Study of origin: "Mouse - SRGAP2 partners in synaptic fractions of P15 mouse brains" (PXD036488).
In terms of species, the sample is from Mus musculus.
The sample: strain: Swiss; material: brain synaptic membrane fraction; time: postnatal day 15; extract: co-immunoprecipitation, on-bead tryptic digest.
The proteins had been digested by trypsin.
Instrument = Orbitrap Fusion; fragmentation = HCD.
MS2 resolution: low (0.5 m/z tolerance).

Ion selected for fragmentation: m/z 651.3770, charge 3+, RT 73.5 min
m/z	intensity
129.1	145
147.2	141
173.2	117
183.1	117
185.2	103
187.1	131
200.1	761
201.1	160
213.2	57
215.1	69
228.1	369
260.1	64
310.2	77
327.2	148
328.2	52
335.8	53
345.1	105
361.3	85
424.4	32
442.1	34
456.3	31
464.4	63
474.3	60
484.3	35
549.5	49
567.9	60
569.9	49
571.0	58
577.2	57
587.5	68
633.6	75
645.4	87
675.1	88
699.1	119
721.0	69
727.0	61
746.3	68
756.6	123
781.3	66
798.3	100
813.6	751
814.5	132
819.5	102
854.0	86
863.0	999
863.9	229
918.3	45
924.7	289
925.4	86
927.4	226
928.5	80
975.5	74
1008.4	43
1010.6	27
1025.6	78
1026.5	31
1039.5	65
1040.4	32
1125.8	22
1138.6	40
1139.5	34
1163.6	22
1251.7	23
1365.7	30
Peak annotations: y(1) +K = 147.2, y(2) +L = 260.1, y(3) +T = 361.3, y(4) +L = 474.3, y(5) +I = 587.5, y(9) = 927.4, y(9)++ = 464.4, y(13)++ = 721.0, y(14)++ +A = 756.6, y(15)++ +N = 813.6, y(16)++ +V = 863.0, b(2) +NL = 228.1, b(3) +V = 327.2, b(7) = 781.3, b(13) = 1365.7, y(1)-H2O = 129.1, y(16)-H2O++ = 854.0, b(3)-NH3 = 310.2, a(2) = 200.1, a(5) = 484.3, precursor-H2O+++ = 645.4, y(9) isotope = 928.5
Peptide call: NLVNALREDPSGVILTLK
Confidence in the match: 99%
Next best: n/a
Modifications: none
Calculated mass: 1951.1102 Da
Mass error: -0.5 ppm
Explained intensity: 58%
Bonds covered: 11 of 17
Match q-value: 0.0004
Protein: Connector enhancer of kinase suppressor of ras 2 (Cnksr2, Q80YA9)
Location: 277-294
Protein's organism: Mus musculus
Precursor neutral mass: 1951.109 Da
Residues the ladder does not order: N1-L2, L6-R7, E8-D9, P10-V13